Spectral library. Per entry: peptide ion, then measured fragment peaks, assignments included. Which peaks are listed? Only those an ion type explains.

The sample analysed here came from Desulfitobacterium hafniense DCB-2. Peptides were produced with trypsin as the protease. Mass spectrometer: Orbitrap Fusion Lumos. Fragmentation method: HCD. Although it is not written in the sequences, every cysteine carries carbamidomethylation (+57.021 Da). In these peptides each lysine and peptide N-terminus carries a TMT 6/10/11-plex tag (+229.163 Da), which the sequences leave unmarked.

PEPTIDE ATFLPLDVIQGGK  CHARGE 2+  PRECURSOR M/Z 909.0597
183.15 [6] [internal LP-CO] 211.15 [4] [internal LP]
230.17 [56] [tag ion] 273.21 [17] [a1]
301.21 [26] [b1] 326.17 [33] [internal PLD]
328.19 [3] [internal LDV] 374.26 [12] [a2]
376.28 [10] [y1] 384.25 [6] [b2-H2O]
402.26 [51] [b2] 425.24 [23] [internal PLDV]
433.30 [15] [y2] 439.26 [4] [internal LPLD]
490.32 [42] [y3] 521.33 [35] [a3]
531.32 [16] [b3-H2O] 538.33 [5] [internal PLDVI]
549.33 [100] [b3] 600.37 [3] [y4-H2O]
601.36 [11] [y4-NH3] 618.38 [37] [y4]
634.42 [26] [a4] 662.41 [76] [b4]
731.47 [27] [y5] 759.47 [4] [b5]
813.51 [2] [y6-NH3] 830.54 [28] [y6]
872.55 [5] [b6] 900.05 [3] [parent-H2O^2]
945.56 [16] [y7] 987.58 [41] [b7]
1058.65 [8] [y8] 1068.63 [3] [b8-H2O]
1086.65 [14] [b8] 1137.69 [2] [y9-H2O]
1138.68 [4] [y9-NH3] 1155.70 [85] [y9]
1199.73 [7] [b9] 1268.79 [10] [y10]
1327.79 [2] [b10] 1415.86 [5] [y11]
1516.90 [5] [y12]
Est. probability: 99%